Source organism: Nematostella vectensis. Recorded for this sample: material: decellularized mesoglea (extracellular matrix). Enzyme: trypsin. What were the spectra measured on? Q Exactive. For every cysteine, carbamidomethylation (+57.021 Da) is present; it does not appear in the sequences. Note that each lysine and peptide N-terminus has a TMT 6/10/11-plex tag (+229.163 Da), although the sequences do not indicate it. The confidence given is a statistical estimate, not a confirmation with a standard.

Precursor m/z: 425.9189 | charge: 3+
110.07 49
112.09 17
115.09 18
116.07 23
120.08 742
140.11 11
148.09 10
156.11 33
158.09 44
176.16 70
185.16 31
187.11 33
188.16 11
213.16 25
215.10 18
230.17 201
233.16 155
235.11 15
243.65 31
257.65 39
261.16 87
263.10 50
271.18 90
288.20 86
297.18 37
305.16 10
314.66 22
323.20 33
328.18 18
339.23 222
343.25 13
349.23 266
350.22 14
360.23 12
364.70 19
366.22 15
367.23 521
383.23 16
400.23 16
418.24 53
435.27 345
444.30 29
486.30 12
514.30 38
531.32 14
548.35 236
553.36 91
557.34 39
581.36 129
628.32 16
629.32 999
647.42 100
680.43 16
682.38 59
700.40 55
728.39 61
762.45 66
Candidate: HFDVIFIR - 0.99
PTMs: only the fixed ones
Calculated mass: 1274.7338 Da
Precursor mass error: +0.8 ppm
Matched intensity: 81%
Cleavages seen: 6 of 7
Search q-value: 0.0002
Protein: AFG1-like ATPase (NEMVEDRAFT_v1g128230, A7SR07)
Peak assignments: {"b3": 629.32, "imm(F)": 120.08, "b1": 367.23, "y3": 435.27, "y4": 548.35, "a1": 339.23, "tag ion": 230.17, "IF-CO internal": 233.16, "y5": 647.42, "y2-NH3": 271.18, "IF internal": 261.16, "y2": 288.20, "y6": 762.45, "b4": 728.39, "a4": 700.40, "y3-NH3": 418.24, "FD internal": 263.10, "imm(H)": 110.07, "y1-NH3": 158.09, "b2²⁺": 257.65, "b2": 514.30, "DV-CO internal": 187.11, "VI-CO internal": 185.16, "VI internal": 213.16, "b4²⁺": 364.70, "DVI internal": 328.18, "DV internal": 215.10, "imm(R-NH3)": 112.09, "FD-CO internal": 235.11, "y4-NH3": 531.32, "a2": 486.30, "VIF internal": 360.23}